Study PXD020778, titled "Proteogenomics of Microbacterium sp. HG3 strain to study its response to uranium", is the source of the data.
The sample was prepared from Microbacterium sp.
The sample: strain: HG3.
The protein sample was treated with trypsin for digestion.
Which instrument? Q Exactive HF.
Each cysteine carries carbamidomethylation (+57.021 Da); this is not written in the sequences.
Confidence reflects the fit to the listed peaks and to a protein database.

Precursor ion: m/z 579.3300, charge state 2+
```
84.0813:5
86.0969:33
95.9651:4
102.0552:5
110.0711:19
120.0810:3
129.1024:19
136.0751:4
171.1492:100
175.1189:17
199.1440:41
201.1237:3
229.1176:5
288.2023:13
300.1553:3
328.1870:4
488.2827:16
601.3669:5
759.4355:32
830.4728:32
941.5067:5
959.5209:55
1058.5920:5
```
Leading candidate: VVEAGTLAELR, very high
Calculated monoisotopic mass: 1156.6452 Da
Precursor neutral mass: 1156.645 Da
Fragment matches:
86.10: L/I immonium
102.06: E immonium
171.15: a(2)
175.12: y(1)
199.14: b(2)
201.12: int(VE-CO)
229.12: int(VE)
288.20: y(2)
300.16: int(VEA)
328.19: b(3)
488.28: y(4)
601.37: y(5)
759.44: y(7)
830.47: y(8)
941.51: y(9)-H2O
959.52: y(9)
1058.59: y(10)